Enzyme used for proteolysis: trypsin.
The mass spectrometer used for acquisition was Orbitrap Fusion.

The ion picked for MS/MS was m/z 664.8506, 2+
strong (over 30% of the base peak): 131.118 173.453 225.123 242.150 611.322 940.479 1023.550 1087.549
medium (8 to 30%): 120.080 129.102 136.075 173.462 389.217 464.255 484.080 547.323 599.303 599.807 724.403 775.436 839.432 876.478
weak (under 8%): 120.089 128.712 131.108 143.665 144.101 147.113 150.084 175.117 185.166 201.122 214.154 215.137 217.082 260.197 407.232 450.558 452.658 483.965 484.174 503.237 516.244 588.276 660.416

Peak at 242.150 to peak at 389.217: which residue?
Gap 147.067: phenylalanine (F), residue mass 147.068.

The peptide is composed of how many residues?
11 residues.

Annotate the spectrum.
120.080	imm(F)
129.102	y1-H2O
147.113	y1
214.154	a2
217.082	int. TD
225.123	b2-NH3
242.150	b2
260.197	y2
389.217	b3
407.232	y3
464.255	y4
547.323	y5-CH4SO
599.303	y10-H2O++
599.807	y10-H2O++ isotope
611.322	y5
724.403	y6
775.436	y7-CH4SO
839.432	y7
876.478	y8-CH4SO
940.479	y8
1023.550	y9-CH4SO
1087.549	y9

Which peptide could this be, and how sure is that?
1. LQFTDIFGM(+15.99)LK, very strong

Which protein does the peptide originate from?
Glutamine synthetase (glnA, A0A3E2VRK0, Enterocloster citroniae), residues 23 to 33 (not unique: other genes encoding it, 2).